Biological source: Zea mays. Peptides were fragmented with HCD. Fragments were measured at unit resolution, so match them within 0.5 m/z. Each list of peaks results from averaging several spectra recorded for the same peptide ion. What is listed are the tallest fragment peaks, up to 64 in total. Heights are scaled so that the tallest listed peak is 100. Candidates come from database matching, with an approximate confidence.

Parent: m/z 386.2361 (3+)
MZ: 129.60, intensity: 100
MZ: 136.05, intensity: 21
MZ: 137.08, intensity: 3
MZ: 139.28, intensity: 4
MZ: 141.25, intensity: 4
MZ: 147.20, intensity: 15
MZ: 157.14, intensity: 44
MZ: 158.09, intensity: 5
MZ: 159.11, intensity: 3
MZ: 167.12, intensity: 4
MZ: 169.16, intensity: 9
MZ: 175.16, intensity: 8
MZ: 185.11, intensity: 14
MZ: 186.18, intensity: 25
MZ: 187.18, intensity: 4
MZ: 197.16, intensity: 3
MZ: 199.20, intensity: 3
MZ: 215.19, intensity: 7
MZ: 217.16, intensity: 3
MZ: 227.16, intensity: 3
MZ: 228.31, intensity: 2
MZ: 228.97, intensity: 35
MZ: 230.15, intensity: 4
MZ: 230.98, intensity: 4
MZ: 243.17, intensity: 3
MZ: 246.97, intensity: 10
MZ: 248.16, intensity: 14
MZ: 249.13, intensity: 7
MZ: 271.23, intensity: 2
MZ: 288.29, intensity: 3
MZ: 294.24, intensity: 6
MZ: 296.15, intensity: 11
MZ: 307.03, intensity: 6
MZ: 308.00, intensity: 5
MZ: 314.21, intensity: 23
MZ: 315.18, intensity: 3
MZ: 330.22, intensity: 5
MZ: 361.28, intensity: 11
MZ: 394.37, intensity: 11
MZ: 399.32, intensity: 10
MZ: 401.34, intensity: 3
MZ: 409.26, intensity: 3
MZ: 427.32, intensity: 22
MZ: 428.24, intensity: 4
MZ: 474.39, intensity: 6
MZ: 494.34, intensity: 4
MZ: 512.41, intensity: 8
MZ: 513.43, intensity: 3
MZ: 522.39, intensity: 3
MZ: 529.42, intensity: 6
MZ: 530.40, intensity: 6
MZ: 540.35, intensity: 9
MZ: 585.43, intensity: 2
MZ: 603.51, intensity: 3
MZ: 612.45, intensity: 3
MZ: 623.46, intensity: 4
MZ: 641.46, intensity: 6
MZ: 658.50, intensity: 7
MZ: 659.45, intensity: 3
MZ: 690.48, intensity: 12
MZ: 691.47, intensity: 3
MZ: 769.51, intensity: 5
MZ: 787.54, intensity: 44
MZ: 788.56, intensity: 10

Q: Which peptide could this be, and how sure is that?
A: {"ALGKPSEILTK": "99%"}

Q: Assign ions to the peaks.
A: 147.20 y1 +K; 248.16 y2 +T; 361.28 y3 +L; 474.39 y4 +I; 603.51 y5 +E; 690.48 y6 +S; 787.54 y7 +P; 394.37 y7(2+); 185.11 b2 +AL; 167.12 b2-18; 157.14 a2; 691.47 y6+i; 788.56 y7+i

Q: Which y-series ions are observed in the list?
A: y1, y2, y3, y4, y5, y6 and y7.

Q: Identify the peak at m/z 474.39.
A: Identity of m/z 474.39: y4 - the last 4 residues (ILTK), charge 1+.